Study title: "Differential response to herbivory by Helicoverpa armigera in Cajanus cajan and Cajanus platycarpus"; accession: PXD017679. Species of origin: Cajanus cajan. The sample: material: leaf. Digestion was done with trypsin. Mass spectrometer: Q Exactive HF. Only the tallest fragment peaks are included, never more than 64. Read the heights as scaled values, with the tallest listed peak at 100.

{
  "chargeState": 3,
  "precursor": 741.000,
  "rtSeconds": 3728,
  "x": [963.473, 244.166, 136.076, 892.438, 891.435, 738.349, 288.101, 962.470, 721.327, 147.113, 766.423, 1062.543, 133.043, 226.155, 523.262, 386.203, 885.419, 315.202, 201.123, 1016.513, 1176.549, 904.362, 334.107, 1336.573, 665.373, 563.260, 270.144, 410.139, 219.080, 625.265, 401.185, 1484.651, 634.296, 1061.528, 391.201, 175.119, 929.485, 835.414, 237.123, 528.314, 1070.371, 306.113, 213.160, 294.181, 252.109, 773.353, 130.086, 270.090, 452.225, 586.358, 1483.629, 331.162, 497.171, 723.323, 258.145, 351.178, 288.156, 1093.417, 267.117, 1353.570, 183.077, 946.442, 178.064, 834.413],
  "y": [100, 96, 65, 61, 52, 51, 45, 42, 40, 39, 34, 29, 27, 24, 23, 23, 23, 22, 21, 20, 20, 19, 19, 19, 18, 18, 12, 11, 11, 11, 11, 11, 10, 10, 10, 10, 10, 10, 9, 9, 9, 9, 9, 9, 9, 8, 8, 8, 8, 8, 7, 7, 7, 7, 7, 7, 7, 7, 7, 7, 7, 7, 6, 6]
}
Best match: KSDMYLFC[+57.0215]C[+57.0215]SYTHNVAPK
Assignment confidence: confident
PTMs: carbamidomethylation on C8 and carbamidomethylation on C9
Theoretical neutral mass: 2219.9802 Da
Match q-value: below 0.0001
Protein: Guanosine nucleotide diphosphate dissociation inhibitor (KK1_021077, A0A151UC16)
Organism: Cajanus cajan
Order not fixed by the main ion series: K1-D3, M4-Y5
Assignments:
130.086,y1-NH3
133.043,C(cam) immonium
136.076,Y immonium
147.113,y1
226.155,y2-H2O
244.166,y2
252.109,int(HN)
315.202,y3
331.162,b3
334.107,int(SDM)
351.178,int(HNV)
410.139,int(DMY)
452.225,int(THNV)
497.171,int(SDMY)
528.314,y5
625.265,b5
665.373,y6
721.327,b6-NH3
738.349,b6
766.423,y7
885.419,b7
904.362,b14++
929.485,y8
1016.513,y9
1176.549,y10
1336.573,y11
Probable second peptide in the scan: MSSLVAGLSAC[+57.0215]QQK (2+), giving b2 219.080, b3 306.113, y4 563.260, y5 634.296, y7 834.413, y8 891.435, y9 962.470